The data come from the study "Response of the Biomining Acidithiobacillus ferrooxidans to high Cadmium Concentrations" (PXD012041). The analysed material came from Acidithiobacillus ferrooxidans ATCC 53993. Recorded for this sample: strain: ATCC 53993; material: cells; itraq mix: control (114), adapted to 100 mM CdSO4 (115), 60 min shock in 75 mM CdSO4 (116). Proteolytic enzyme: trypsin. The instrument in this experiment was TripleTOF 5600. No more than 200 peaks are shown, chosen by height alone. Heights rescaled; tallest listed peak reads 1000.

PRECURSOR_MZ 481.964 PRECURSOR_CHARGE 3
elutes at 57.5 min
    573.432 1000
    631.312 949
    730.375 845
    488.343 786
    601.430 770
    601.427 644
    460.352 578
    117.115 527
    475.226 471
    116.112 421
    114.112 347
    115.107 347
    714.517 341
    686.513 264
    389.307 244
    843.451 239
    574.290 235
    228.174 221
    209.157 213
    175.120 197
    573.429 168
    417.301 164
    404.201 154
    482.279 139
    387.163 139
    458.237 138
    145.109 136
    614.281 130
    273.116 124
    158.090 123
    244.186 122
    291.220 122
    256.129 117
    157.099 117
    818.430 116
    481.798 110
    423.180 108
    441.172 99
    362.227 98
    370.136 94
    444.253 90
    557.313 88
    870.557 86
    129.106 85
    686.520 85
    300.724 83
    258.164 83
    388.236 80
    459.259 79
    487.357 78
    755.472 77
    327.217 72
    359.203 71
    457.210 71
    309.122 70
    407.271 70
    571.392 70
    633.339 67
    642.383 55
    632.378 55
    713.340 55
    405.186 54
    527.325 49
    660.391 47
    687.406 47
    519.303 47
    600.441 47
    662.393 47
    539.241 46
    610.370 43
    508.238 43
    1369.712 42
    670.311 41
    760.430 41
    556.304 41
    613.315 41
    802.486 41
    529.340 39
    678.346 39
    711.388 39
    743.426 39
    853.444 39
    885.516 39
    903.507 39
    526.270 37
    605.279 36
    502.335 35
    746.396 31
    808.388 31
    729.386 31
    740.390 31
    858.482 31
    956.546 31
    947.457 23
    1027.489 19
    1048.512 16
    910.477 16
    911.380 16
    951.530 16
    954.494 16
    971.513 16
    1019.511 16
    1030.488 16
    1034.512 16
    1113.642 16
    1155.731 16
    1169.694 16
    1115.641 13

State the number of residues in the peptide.
11 residues in total.

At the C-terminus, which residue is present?
R (arginine).

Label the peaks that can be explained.
573.432 is a3, 631.312 is y6, 730.375 is y7, 488.343 is b2, 601.427 is b3, 460.352 is a2, 117.115 is reporter ion, 475.226 is y4, 116.112 is reporter ion, 114.112 is reporter ion, 115.107 is reporter ion, 714.517 is b4, 686.513 is a4, 389.307 is a1, 843.451 is y8, 574.290 is y5, 209.157 is b1²⁺, 175.120 is y1, 417.301 is b1, 387.163 is y3-NH3, 145.109 is cleaved tag, 614.281 is y6-NH3, 273.116 is y2-NH3, 158.090 is y1-NH3, 157.099 is int. VG, 457.210 is y4-H2O, 613.315 is y6-H2O, 956.546 is y9

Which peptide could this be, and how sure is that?
[+144.1021]-K[+144.1021]ALIVGVANDR - 99%

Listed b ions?
b1, b2, b3 and b4.

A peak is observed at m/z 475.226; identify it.
The signal at m/z 475.226 is annotated y4: the last 4 residues (ANDR), charge 1+.

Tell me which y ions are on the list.
y1, y4, y5, y6, y7, y8 and y9.

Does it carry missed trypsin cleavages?
1, located after K1.